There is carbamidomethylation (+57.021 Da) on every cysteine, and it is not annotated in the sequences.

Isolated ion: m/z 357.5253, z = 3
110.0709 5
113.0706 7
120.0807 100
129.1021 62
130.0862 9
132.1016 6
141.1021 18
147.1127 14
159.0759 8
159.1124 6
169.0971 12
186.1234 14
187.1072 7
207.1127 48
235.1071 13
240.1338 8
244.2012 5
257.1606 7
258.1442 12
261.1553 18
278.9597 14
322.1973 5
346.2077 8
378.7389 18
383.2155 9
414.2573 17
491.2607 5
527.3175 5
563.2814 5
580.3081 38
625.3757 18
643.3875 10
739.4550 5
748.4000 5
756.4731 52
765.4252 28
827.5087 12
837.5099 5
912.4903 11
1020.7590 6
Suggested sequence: ASFGKSFAQK 0.99
Modifications: none
Chemical formula: C49H75N13O14
Calculated mass: 1069.5556 Da
Precursor mass error: -1.5 ppm
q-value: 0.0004
Protein match: Multivesicular body subunit 12A (MVB12A, Q96EY5)
Location: 40-49
Protein's organism: Homo sapiens
Interpreted peaks: 120.0807 imm F, 129.1021 y1-H2O, 130.0862 y1-NH3, 147.1127 y1, 159.0759 b2, 257.1606 y2-H2O, 258.1442 y2-NH3, 346.2077 y3, 383.2155 y7^2, 491.2607 b5, 563.2814 y5-NH3, 580.3081 y5, 748.4000 y7-NH3, 765.4252 y7, 912.4903 y8

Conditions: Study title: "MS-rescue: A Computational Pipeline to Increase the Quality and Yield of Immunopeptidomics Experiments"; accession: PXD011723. Sample origin: Homo sapiens. Immunopeptidomics of the Jurkat T-cell leukemia line, in which HLA class I peptides were isolated after cell lysis with different detergents at concentrations above or below their critical micelle concentration. The data serve to test a computational pipeline that refines peptide-spectrum assignment using the HLA allele binding specificities of the cell line. Recorded for this sample: strain: Jurkat; material: cells; health: T-cell acute lymphoblastic leukemia; treatment: lysis with sodium deoxycholate; dose: 0.25% (w/v); extract: HLA class I immunoprecipitation (W6/32); fraction: pooled even fractions. Prep note: protease digestion skipped. Measurements were performed with Orbitrap Fusion Lumos as the instrument.